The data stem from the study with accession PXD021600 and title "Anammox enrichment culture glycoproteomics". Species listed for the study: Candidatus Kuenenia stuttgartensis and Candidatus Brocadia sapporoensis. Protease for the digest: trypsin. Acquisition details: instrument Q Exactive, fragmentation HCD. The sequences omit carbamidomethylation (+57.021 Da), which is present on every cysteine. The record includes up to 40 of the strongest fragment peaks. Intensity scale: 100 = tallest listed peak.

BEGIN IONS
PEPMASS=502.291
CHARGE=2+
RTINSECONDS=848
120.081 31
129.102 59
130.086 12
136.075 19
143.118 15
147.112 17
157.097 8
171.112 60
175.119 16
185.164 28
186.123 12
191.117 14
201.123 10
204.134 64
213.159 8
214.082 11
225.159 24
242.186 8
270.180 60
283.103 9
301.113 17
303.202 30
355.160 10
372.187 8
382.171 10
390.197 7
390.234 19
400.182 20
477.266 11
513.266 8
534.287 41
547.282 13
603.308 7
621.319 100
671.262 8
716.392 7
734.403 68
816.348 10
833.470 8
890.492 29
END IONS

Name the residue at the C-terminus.
K, lysine.

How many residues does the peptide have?
Peptide length = 11 residues.

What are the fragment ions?
- 129.102: y1-H2O
- 130.086: y1-NH3
- 143.118: a2
- 147.112: y1
- 157.097: int(GV)
- 171.112: b2
- 185.164: int(VL-CO)
- 186.123: y2-H2O
- 201.123: int(LS)
- 204.134: y2
- 213.159: int(VL)
- 242.186: a3
- 270.180: b3
- 303.202: y3
- 390.234: y4
- 477.266: y5
- 534.287: y6
- 603.308: y7-H2O
- 621.319: y7
- 716.392: y8-H2O
- 734.403: y8
- 833.470: y9
- 890.492: y10

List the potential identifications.
1. LGVLSGSSVGK, probability 0.99

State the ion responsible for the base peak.
m/z 621.319 corresponds to y7, i.e. the last 7 residues (SGSSVGK), charge 1+.

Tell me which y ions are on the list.
y1, y2, y3, y4, y5, y6, y7, y8, y9 and y10.

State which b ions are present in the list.
b2 and b3.